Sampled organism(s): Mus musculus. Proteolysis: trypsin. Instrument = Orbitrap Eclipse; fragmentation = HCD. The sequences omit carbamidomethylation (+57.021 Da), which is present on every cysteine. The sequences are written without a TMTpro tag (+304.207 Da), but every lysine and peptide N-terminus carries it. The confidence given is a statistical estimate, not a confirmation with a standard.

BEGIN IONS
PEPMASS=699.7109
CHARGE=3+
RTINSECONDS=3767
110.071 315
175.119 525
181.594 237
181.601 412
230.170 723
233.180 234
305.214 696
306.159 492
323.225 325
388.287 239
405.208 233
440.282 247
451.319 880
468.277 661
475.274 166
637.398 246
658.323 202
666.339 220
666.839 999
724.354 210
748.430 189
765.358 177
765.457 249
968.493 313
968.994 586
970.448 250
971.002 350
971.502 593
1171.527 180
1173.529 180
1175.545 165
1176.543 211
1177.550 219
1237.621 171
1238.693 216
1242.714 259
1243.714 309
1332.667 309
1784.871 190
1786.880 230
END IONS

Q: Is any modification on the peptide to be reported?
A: The answer is no.

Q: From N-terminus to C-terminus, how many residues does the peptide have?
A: It has 11 residues.

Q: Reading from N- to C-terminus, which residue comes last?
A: K = lysine.

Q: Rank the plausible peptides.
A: {"YPIRDHMDQWK": "99%"}

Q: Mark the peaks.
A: 451.319 = y1; 637.398 = y2; 765.457 = y3; 468.277 = b1; 475.274 = b5 2+; 1332.667 = b8; 666.839 = b8 2+; 748.430 = y3-NH3; 658.323 = b8-NH3 2+; 440.282 = a1; 110.071 = imm(H); 305.214 = intact tag

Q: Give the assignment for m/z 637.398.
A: m/z: 637.398 | Ion: y2 | Description: the last 2 residues (WK), charge 1+

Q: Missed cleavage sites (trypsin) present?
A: 1 (after R4).

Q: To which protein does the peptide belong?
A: Sterol 26-hydroxylase, mitochondrial (Cyp27a1, Q9DBG1), residues 126 to 136.